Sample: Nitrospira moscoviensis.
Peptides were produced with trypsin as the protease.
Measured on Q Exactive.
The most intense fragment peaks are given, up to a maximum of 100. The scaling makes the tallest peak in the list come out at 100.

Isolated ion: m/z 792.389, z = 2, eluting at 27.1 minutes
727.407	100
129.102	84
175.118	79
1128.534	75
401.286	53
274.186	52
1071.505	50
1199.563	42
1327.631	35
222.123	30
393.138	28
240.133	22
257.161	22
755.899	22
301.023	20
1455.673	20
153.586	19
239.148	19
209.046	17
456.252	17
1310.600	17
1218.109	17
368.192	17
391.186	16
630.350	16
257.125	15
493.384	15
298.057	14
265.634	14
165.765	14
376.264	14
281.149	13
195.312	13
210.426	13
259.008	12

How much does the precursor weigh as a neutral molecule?
(m/z − 1.00728) × 2 = 1582.763 Da.

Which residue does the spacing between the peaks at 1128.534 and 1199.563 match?
Taking the difference yields 71.029, in agreement with alanine (A), residue mass 71.037.

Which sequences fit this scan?
KQQAGPGTYSYEVR, firm

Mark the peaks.
y1 (175.118), b2-H2O (239.148), b2-NH3 (240.133), internal QQ (257.125), b2 (257.161), y2 (274.186), b3-NH3 (368.192), b4 (456.252), y9 (1071.505), y10 (1128.534), y11 (1199.563), b12 (1310.600), y12 (1327.631), y13 (1455.673)

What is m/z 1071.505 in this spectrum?
Peak at m/z 1071.505, assigned y9: the last 9 residues (PGTYSYEVR), charge 1+.

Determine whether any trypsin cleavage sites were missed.
Cleavage was missed after K1, for a total of 1.

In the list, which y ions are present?
y1, y2, y9, y10, y11, y12 and y13.

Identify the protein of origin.
Uncharacterized protein (NITMOv2_0482, A0A0K2G7J4), residues 126 to 139.